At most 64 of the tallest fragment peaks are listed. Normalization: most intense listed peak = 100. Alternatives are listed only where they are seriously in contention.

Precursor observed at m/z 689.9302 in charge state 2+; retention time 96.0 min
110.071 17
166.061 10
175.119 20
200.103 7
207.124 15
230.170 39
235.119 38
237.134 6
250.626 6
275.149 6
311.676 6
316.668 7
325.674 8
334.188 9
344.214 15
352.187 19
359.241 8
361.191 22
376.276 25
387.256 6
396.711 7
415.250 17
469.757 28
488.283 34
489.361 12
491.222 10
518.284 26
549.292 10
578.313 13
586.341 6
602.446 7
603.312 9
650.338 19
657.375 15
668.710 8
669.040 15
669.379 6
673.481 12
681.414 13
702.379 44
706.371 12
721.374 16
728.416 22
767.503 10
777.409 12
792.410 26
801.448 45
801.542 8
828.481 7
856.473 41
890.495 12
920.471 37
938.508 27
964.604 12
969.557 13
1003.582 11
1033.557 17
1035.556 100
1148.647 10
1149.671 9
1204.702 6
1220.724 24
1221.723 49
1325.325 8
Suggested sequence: (+229.16)-NAYQALLK(+229.16)
Confidence in the match: 99%
Elemental formula: C58[13C]8H109N13[15N]2O16 | Share of listed intensity explained: 20% | Measured neutral mass: 1377.846 Da
Labelled peaks:
110.071 17 unknown
166.061 10 unknown
175.119 20 unknown
200.103 7 unknown
207.124 15 unknown
230.170 39 tag ion
235.119 38 unknown
237.134 6 unknown
250.626 6 unknown
275.149 6 unknown
311.676 6 unknown
316.668 7 unknown
325.674 8 unknown
334.188 9 unknown
344.214 15 b1+
352.187 19 unknown
359.241 8 unknown
361.191 22 unknown
376.276 25 y1+
387.256 6 a2+
396.711 7 unknown
415.250 17 b2+
469.757 28 unknown
488.283 34 unknown
489.361 12 y2+
491.222 10 unknown
518.284 26 unknown
549.292 10 unknown
578.313 13 b3+
586.341 6 unknown
602.446 7 y3+
603.312 9 unknown
650.338 19 unknown
657.375 15 unknown
668.710 8 unknown
669.040 15 unknown
669.379 6 unknown
673.481 12 y4+
681.414 13 p-NH3++
702.379 44 unknown
706.371 12 b4+
721.374 16 unknown
728.416 22 unknown
767.503 10 unknown
777.409 12 b5+
792.410 26 unknown
801.448 45 unknown
801.542 8 y5+
828.481 7 unknown
856.473 41 unknown
890.495 12 b6+
920.471 37 unknown
938.508 27 unknown
964.604 12 y6+
969.557 13 unknown
1003.582 11 b7+
1033.557 17 unknown
1035.556 100 unknown
1148.647 10 unknown
1149.671 9 unknown
1204.702 6 unknown
1220.724 24 unknown
1221.723 49 unknown
1325.325 8 unknown
Probable second peptide in the scan: (+229.16)-TAM(+15.99)TAAQLPHVVDEAIR, 3+, precursor 690.04. Ions: y1+ 175.12, y3+ 359.24, y4+ 488.28, b3+ 549.29, y5+ 603.31, b4+ 650.34, y6+ 702.38, b5+ 721.37, b6+ 792.41, y7+ 801.45, b7+ 920.47, y8+ 938.51, b8+ 1033.56, y9+ 1035.56, y10+ 1148.65

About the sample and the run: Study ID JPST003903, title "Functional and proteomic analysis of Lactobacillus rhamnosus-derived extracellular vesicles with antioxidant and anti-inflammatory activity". Organism(s): Lacticaseibacillus rhamnosus. Experimental condition: strain: BS-Pro-8 (KCTC 15876BP); material: bacterial vesicles (extracellular vesicles and cell-derived vesicles, pooled); method: TMT 6-plex, nano-LC C18, Orbitrap Exploris 480; tmt channels: extracellular vesicles and cell-derived vesicles. Peptides were generated by digestion with trypsin. Tandem mass spectra were obtained by HCD.